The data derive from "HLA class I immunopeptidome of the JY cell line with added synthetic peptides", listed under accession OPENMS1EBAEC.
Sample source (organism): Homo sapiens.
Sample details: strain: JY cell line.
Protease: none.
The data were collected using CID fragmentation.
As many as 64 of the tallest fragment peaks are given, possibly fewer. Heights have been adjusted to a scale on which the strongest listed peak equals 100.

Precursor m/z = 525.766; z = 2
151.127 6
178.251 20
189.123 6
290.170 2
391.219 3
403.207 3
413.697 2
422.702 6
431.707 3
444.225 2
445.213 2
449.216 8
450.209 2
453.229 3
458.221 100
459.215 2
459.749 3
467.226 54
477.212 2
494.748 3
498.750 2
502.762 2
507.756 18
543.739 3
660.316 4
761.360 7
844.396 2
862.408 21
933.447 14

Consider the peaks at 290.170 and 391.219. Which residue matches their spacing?
Peak-to-peak difference 101.049; matches threonine (T), residue mass 101.048.

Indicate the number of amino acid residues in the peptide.
Peptide length = 9 residues.

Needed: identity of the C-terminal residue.
V, valine.

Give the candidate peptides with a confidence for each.
RLM(ox)NETTAV
Posterior probability: 99%

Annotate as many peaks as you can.
189.123 (y2) | 290.170 (y3) | 391.219 (y4) | 660.316 (b5) | 761.360 (b6) | 862.408 (b7) | 431.707 (b7(2+)) | 933.447 (b8) | 467.226 (b8(2+)) | 844.396 (b7-H2O) | 422.702 (b7-H2O(2+)) | 458.221 (b8-H2O(2+))

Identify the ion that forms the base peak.
At m/z 458.221: b8-H2O(2+), corresponding to the first 8 residues (RLMNETTA), charge 2+ after loss of water.

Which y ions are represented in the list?
y2, y3 and y4.

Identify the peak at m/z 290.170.
Peak m/z 290.170 -> y3: the last 3 residues (TAV), charge 1+.